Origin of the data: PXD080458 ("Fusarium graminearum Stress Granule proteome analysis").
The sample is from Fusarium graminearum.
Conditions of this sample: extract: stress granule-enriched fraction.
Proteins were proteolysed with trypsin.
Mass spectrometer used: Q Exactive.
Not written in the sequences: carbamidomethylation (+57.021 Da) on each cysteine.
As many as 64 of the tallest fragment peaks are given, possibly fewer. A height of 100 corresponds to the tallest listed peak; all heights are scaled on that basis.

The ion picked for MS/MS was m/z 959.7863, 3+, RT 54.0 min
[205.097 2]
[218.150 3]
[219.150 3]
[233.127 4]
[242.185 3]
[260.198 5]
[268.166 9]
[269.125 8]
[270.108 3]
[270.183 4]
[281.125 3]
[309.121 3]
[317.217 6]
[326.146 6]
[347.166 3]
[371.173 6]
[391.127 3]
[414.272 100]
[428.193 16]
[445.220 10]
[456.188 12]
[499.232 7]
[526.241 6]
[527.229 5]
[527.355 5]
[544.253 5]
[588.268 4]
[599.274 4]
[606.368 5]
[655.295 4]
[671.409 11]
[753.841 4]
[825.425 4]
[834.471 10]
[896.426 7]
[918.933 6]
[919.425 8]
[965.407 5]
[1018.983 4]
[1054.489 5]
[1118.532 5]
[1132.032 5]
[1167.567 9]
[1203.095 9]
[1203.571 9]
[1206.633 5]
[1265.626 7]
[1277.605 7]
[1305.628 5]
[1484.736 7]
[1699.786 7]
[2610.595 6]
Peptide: GPNGFAAGVAAQHSQDYS[Formyl]AWYGSIPGLK, probability 80% / GPNGFAAGVAAQHS[Formyl]QDYSAWYGSIPGLK, probability 5%
Same sequence; the site is what is uncertain.
Observed mass: 2876.337 Da
Labelled peaks for the first candidate: y2 at 260.198, y3 at 317.217, y4 at 414.272, y5 at 527.355, y7 at 671.409, y8 at 834.471, y11 at 1206.633, y15 at 1699.786, y16^2+ at 918.933, y21^2+ at 1132.032, y22^2+ at 1167.567, y23^2+ at 1203.095, b3 at 269.125, b4 at 326.146, b6 at 544.253, y2-18 at 242.185, b4-17 at 309.121, b5-17 at 456.188, b6-18 at 526.241, b6-17 at 527.229, b8-17 at 655.295, b11-17 at 896.426, internal GF at 205.097, internal IPG at 268.166